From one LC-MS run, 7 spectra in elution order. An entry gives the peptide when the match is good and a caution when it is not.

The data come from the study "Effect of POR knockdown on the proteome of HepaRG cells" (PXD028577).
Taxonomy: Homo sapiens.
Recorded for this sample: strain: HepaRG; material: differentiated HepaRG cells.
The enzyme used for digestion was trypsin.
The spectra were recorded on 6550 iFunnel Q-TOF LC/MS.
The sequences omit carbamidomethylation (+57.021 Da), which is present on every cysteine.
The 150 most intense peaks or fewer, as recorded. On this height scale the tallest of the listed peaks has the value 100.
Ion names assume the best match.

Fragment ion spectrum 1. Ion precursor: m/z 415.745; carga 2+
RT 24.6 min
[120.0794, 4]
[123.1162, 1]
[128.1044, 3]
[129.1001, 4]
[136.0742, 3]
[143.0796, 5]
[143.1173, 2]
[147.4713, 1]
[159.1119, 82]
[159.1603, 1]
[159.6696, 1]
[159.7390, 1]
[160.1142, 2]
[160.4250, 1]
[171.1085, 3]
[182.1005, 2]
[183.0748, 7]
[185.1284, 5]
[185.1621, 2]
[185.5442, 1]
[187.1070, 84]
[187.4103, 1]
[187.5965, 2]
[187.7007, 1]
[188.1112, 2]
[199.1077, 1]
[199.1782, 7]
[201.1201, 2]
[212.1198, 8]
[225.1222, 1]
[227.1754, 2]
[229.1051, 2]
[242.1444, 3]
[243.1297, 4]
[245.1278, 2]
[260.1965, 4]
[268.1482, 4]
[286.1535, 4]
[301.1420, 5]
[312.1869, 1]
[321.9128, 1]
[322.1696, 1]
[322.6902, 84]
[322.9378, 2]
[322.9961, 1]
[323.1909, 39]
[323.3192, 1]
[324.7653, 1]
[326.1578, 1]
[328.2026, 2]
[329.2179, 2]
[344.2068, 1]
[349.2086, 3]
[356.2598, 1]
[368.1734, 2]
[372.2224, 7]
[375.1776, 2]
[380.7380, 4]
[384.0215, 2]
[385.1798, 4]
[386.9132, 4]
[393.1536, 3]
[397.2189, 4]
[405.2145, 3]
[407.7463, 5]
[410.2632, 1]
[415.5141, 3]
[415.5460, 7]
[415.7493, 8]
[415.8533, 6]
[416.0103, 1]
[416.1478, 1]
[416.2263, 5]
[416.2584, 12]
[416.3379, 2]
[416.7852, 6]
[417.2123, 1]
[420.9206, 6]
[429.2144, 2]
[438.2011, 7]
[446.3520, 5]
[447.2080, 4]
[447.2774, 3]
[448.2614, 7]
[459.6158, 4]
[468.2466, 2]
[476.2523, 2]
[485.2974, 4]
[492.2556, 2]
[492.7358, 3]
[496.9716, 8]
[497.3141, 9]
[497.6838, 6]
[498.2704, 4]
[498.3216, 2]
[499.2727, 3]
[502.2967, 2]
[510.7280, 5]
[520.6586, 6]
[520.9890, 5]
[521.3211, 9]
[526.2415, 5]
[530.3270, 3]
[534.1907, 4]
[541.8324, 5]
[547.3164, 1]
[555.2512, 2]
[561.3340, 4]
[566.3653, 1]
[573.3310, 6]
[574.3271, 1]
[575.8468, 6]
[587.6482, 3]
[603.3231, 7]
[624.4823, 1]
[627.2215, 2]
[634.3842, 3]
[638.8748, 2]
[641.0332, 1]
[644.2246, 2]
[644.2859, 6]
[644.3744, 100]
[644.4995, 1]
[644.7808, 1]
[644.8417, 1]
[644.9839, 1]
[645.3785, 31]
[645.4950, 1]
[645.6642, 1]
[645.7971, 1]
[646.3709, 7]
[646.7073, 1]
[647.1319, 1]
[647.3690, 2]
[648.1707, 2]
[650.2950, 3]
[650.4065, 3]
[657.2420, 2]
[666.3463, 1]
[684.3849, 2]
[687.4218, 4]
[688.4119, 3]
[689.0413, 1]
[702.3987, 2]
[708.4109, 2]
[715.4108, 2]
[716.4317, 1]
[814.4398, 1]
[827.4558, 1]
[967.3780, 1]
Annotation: no assignments
Best match: none found

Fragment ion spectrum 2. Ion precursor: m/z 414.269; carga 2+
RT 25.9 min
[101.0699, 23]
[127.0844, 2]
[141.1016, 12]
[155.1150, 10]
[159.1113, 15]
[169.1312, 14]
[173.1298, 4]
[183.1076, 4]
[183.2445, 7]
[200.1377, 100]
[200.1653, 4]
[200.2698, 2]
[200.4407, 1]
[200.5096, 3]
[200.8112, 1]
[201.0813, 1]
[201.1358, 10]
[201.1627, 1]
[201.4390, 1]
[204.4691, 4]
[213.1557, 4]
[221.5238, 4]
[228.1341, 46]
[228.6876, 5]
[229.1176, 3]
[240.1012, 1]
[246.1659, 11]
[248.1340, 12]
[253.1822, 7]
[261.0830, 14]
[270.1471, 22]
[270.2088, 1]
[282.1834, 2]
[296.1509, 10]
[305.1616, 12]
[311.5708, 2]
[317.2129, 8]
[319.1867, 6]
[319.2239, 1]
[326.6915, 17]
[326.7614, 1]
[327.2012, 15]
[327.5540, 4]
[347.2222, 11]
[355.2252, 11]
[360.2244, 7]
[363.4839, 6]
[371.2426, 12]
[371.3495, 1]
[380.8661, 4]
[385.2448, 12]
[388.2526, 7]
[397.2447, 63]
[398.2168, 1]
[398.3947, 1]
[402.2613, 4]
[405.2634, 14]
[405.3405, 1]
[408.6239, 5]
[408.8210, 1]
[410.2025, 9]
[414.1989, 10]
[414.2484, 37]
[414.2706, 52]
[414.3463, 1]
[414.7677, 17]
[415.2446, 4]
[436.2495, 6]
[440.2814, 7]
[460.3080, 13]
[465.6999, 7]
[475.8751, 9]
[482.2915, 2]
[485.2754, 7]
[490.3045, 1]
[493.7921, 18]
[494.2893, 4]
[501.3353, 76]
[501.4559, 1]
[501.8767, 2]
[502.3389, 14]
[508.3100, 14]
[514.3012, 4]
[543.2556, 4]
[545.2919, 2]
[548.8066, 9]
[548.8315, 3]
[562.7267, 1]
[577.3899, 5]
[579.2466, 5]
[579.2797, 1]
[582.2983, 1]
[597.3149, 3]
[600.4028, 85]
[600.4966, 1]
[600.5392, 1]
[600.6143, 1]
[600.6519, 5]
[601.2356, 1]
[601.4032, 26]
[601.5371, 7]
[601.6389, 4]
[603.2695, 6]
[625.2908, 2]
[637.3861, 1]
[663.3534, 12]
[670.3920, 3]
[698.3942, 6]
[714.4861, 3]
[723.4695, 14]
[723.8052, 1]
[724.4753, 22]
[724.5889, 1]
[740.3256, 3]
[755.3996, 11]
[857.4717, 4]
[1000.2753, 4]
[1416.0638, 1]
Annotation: 317.2129 = y3 +GIK, 388.2526 = y4 +A, 501.3353 = y5 +L, 600.4028 = y6 +V, 228.1341 = b2 +NL, 327.2012 = b3 +V, 440.2814 = b4 +L, 200.1377 = a2, 405.2634 = precursor-H2O 2+, 414.2706 = precursor 2+, 502.3389 = y5 iso1
Best match: NLVLAGIK
Assignment confidence: uncertain
Alternatives: none

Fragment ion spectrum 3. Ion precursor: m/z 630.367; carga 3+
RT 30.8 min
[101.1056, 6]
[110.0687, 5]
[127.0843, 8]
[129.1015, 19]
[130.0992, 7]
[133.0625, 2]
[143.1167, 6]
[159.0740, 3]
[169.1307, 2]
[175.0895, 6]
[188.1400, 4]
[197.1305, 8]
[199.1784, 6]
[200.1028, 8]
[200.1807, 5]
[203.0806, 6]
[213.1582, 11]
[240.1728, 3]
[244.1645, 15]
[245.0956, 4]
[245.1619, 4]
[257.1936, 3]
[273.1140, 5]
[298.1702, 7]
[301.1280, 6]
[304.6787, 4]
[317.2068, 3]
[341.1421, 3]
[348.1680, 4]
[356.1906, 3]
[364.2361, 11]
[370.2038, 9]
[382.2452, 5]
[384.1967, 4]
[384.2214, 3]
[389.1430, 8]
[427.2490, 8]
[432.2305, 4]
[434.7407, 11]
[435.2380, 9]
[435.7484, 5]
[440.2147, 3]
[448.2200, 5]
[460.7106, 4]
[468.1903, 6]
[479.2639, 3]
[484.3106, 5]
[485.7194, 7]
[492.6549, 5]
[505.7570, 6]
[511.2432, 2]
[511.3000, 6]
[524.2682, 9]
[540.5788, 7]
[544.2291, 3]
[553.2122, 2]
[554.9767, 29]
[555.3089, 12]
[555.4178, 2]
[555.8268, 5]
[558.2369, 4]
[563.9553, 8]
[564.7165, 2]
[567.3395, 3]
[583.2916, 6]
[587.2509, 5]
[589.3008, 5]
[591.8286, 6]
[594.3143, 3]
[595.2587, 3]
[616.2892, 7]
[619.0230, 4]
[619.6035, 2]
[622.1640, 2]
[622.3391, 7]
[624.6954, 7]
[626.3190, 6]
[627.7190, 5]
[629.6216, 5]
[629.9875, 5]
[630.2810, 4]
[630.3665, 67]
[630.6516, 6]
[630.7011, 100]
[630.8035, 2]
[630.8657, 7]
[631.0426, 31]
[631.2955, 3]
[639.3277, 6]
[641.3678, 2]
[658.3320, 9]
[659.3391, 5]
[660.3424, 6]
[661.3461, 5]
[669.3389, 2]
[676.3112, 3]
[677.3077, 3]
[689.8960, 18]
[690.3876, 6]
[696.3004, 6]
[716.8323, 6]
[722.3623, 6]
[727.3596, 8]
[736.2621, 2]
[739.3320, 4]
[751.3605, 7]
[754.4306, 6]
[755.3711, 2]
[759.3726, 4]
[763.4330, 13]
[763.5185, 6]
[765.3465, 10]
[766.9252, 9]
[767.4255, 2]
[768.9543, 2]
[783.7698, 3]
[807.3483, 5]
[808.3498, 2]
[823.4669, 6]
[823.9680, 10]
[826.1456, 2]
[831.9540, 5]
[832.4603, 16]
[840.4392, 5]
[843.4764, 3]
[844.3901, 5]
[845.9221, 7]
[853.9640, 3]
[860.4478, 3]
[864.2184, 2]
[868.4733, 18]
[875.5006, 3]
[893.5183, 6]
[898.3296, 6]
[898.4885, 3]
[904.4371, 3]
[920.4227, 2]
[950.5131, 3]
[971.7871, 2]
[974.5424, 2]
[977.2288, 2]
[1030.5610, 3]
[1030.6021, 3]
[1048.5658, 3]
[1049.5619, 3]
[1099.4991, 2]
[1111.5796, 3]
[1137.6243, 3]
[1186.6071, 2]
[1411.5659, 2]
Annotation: 244.1645 = y2 +PK, 868.4733 = y8, 434.7407 = y8 2+, 641.3678 = y12 2+, 689.8960 = y13 2+ +P, 763.4330 = y14 2+ +F, 831.9540 = y15 2+ +H, 554.9767 = y15 3+, 364.2361 = b3 +LIH, 511.3000 = b4 +F, 304.6787 = b5 2+ +P, 893.5183 = b8 +VSV, 766.9252 = b14 2+, 823.4669 = b15 2+ +I, 129.1015 = y1-H2O, 567.3395 = y5-H2O, 754.4306 = y14-H2O 2+, 875.5006 = b8-H2O, 199.1784 = a2, 624.6954 = precursor-NH3 3+, 630.3665 = precursor 3+, 382.2452 = internal-VKPG, 101.1056 = Imm-K, 110.0687 = Imm-H, 435.2380 = y8 2+ iso1, 555.3089 = y15 3+ iso1, 630.7011 = precursor 3+ iso1, 767.4255 = b14 2+ iso1, 823.9680 = b15 2+ iso1
Best match: LIHFPVSVKPGEEVIPK
Assignment confidence: secure
Alternatives: none
Modified residues: none

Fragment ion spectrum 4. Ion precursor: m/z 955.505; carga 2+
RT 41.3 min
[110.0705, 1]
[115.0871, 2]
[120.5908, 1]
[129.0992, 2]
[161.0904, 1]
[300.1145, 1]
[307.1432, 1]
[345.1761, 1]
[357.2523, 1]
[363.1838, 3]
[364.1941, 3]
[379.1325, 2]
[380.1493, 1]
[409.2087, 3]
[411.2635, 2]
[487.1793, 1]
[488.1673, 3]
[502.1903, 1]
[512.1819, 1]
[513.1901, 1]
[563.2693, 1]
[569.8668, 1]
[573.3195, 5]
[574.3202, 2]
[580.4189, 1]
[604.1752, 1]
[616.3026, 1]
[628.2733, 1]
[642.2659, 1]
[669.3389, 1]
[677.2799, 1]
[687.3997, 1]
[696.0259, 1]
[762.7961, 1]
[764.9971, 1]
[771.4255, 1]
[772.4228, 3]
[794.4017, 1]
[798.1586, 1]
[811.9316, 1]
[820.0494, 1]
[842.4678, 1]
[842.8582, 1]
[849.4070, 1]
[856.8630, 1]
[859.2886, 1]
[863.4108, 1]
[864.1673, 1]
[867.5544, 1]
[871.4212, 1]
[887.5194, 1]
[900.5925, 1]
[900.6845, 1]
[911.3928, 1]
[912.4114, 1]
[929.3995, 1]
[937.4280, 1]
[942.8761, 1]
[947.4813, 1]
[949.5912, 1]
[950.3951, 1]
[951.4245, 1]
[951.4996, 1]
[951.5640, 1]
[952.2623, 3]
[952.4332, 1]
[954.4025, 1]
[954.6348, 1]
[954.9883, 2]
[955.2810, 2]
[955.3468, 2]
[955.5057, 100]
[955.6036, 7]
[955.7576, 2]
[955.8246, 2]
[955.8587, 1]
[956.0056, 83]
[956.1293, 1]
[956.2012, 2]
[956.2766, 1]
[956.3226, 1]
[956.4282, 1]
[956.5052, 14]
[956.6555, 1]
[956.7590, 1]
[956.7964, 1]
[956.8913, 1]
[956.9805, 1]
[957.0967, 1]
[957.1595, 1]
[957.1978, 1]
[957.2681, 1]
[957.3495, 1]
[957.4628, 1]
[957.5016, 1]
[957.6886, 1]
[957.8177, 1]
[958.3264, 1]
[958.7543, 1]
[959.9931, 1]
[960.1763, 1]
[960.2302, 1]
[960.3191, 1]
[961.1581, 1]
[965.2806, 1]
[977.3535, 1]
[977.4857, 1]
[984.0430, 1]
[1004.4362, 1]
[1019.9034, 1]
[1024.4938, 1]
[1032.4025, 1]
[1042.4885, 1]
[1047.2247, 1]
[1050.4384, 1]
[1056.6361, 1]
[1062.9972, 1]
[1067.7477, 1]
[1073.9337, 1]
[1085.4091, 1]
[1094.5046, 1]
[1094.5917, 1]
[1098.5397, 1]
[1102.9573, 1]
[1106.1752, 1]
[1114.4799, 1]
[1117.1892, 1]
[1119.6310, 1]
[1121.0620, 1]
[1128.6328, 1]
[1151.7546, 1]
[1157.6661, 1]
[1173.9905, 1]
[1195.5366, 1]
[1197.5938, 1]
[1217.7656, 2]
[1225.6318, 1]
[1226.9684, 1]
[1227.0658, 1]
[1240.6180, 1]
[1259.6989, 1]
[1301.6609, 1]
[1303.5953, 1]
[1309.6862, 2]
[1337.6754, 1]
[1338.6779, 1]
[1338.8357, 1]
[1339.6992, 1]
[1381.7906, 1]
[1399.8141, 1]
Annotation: no assignments
Best match: none found

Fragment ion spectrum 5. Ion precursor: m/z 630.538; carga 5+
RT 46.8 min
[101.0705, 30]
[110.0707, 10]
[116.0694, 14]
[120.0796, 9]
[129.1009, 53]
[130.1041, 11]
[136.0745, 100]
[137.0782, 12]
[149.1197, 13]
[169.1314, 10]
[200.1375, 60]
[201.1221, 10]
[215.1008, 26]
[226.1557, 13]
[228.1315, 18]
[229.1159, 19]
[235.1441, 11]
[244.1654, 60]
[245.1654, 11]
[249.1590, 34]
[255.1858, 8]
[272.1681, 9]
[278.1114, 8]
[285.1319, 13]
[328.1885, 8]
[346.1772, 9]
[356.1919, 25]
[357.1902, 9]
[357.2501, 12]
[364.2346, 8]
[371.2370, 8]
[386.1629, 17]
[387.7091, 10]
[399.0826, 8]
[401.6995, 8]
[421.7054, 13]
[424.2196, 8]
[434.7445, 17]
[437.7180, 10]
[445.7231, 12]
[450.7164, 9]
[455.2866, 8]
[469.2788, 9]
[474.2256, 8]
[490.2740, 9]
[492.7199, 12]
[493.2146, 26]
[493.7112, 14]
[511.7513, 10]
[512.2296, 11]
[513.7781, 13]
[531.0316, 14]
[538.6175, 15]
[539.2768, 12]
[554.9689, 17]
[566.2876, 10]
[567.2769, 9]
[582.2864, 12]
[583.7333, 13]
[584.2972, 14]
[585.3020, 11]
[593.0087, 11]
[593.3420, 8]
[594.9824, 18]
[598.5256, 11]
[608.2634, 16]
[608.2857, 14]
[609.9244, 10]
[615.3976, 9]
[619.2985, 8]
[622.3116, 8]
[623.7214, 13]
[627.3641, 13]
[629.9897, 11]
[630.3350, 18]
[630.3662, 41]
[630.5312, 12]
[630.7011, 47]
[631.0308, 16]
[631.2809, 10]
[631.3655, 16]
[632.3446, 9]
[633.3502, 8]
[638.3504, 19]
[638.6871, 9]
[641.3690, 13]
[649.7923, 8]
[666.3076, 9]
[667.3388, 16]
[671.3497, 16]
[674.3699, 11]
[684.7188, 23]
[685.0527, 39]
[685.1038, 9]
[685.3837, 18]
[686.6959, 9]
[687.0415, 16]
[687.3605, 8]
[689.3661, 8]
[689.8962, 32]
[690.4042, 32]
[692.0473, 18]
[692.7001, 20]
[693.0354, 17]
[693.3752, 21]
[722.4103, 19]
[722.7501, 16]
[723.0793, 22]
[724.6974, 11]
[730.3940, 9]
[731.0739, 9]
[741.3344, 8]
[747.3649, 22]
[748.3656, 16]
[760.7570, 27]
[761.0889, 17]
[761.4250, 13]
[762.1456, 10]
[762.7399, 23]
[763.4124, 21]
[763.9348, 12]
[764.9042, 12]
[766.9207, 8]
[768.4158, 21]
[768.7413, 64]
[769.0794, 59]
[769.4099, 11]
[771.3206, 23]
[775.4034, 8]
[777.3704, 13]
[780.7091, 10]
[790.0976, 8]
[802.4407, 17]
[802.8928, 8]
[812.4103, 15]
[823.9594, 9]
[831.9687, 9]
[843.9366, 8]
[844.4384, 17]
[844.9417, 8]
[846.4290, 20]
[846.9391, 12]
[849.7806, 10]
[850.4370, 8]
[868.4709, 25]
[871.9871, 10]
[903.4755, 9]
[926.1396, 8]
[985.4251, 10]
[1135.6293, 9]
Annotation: 244.1654 = y2 +PK, 357.2501 = y3 +L, 228.1315 = b2 +IN, 356.1919 = b3 +Q, 469.2788 = b4 +L, 129.1009 = y1-H2O, 226.1557 = y2-H2O, 200.1375 = a2, 630.3350 = precursor 5+, 101.0705 = Imm-Q, 130.1041 = y1-H2O iso1, 630.5312 = precursor 5+ iso1
Best match: INQLLQDTPVASPRSVKVWQDACSPLPK picked at isotope +1
Assignment confidence: outside chance
Alternatives: none

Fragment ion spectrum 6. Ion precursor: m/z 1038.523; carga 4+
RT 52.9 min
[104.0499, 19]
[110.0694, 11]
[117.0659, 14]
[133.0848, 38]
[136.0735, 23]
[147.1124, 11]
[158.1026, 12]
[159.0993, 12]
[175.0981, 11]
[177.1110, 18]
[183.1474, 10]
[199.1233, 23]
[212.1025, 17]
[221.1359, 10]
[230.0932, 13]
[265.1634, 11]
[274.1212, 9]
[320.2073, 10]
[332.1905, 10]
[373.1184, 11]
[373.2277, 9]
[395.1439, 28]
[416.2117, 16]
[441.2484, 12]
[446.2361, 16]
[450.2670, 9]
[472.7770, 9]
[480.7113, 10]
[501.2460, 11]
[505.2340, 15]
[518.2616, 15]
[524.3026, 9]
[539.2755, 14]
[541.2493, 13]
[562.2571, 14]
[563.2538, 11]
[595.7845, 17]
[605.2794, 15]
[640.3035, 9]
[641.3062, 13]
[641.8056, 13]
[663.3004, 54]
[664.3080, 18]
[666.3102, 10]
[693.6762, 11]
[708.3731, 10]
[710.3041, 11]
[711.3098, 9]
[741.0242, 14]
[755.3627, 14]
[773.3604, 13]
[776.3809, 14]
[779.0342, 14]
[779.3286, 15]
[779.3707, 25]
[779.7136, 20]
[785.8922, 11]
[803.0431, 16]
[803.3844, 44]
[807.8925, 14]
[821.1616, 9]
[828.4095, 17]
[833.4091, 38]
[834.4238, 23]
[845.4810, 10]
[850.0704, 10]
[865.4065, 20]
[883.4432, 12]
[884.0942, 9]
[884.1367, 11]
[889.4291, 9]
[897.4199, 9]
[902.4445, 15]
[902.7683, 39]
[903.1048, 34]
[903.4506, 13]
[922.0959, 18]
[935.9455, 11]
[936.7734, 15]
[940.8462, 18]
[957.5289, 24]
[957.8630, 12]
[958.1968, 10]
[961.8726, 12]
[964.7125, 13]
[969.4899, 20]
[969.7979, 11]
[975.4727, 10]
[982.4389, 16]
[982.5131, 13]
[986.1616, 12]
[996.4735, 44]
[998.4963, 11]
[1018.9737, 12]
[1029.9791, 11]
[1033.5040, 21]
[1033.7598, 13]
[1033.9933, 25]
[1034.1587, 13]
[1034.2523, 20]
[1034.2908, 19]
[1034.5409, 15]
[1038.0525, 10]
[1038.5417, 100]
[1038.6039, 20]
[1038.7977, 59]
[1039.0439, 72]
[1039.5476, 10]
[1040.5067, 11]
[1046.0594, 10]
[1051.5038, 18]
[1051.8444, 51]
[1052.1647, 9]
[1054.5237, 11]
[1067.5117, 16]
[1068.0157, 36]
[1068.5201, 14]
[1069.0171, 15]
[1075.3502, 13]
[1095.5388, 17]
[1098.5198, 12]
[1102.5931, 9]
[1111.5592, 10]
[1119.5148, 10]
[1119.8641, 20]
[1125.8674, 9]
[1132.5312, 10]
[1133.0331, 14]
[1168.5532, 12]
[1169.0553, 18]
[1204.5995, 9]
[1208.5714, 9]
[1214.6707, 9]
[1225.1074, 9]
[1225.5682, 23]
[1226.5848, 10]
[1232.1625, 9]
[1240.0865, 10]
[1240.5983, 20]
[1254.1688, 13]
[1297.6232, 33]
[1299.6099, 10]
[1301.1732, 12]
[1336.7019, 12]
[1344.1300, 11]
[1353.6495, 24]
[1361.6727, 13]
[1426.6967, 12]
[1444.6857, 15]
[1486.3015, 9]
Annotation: no assignments
Best match: unassigned

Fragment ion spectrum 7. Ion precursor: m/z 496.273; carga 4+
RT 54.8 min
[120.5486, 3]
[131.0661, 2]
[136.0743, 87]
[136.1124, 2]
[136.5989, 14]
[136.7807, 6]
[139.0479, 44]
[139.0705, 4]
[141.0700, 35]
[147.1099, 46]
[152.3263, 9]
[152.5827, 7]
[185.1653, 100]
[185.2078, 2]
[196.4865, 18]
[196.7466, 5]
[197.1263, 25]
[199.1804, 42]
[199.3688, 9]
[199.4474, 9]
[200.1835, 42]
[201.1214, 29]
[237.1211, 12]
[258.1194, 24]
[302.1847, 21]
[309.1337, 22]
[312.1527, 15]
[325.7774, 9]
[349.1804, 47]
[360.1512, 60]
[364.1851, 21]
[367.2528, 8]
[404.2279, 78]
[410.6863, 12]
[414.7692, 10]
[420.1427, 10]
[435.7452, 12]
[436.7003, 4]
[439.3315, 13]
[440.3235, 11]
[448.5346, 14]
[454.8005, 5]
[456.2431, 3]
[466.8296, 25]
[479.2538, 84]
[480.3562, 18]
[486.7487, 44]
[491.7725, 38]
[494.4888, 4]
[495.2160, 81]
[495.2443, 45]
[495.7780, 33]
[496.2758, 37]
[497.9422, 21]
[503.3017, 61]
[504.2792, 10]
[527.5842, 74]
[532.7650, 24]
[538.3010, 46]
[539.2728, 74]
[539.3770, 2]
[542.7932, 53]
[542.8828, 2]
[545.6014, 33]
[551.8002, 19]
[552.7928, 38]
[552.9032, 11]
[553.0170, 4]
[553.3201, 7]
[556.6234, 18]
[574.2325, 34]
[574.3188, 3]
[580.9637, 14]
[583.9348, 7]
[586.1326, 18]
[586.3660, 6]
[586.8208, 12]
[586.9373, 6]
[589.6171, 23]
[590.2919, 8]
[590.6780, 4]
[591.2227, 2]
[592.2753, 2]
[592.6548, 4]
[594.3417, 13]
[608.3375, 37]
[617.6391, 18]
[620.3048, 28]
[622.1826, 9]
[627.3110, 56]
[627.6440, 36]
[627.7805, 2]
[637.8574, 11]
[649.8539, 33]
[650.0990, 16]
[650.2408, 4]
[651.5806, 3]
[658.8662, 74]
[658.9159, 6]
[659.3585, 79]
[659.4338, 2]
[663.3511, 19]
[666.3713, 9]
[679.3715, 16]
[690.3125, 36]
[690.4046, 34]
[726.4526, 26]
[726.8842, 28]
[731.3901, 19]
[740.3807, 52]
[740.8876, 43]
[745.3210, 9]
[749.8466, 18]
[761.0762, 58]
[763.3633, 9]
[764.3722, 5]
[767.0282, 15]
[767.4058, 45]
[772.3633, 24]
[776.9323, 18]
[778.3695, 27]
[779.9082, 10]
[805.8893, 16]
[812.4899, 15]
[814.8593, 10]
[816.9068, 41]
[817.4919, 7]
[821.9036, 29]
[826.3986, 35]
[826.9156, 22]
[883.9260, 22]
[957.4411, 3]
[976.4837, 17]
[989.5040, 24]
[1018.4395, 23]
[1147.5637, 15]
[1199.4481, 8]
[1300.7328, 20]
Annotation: 147.1099 = y1 +K, 404.2279 = y3 +AW, 503.3017 = y4 +V, 666.3713 = y5 +Y, 767.4058 = y6 +T, 772.3633 = y13 2+, 821.9036 = y14 2+ +V, 439.3315 = b4, 989.5040 = b9, 763.3633 = y13-H2O 2+, 199.1804 = a2, 491.7725 = precursor-H2O 4+, 136.0743 = Imm-Y
Best match: LLIVSNPVDILTYVAWK plus a calcium ion in place of two protons (+37.947 Da), site not determined
Assignment confidence: uncertain
Alternatives: LIIVSNPVDILTYVAWK and a calcium ion in place of two protons (+37.947 Da), position not fixed by the fragments (outside chance)